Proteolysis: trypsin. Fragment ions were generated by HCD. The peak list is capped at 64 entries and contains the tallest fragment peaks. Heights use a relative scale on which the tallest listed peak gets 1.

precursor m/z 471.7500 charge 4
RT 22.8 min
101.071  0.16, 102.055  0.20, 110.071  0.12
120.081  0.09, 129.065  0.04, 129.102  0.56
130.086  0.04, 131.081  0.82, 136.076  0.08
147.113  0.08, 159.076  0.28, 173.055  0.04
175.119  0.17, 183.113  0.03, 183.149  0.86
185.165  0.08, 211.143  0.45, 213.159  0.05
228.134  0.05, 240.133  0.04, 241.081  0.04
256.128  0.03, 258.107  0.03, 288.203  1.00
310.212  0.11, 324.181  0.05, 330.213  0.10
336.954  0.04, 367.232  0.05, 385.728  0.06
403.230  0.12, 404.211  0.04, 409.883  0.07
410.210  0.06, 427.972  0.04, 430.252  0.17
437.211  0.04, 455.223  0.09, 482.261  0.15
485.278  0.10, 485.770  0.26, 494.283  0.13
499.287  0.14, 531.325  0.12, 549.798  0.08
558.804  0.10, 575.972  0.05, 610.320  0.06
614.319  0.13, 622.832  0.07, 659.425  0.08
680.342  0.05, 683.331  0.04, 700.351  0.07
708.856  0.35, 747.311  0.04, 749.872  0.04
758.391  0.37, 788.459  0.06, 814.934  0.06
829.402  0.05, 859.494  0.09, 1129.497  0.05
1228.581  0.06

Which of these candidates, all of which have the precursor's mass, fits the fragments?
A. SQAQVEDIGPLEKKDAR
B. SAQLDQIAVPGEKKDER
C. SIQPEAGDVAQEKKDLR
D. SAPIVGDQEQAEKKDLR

D; SAPIVGDQEQAEKKDLR. b and y ion matches: 3 for A, 3 for B, 9 for C and 19 for D.

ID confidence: secure, 99%
Peak assignments: 175.119 y1; 288.203 y2; 403.230 y3; 531.325 y4; 659.425 y5; 330.213 y5^2; 788.459 y6; 859.494 y7; 430.252 y7^2; 494.283 y8^2; 558.804 y9^2; 622.832 y10^2; 680.342 y11^2; 708.856 y12^2; 758.391 y13^2; 814.934 y14^2; 575.972 y15^3; 159.076 b2; 256.128 b3; 385.728 y6-H2O^2; 485.278 y8-H2O^2; 485.770 y8-NH3^2; 549.798 y9-H2O^2; 614.319 y10-NH3^2; 700.351 y12-NH3^2; 749.872 y13-NH3^2; 131.081 a2; 228.134 a3; 173.055 GD internal; 183.149 PI-CO internal; 185.165 IV-CO internal; 211.143 PI internal; 213.159 IV internal; 258.107 QE internal; 310.212 PIV internal; 367.232 PIVG internal; 482.261 PIVGD internal; 610.320 PIVGDQ internal; 101.071 imm. Q; 102.055 imm. E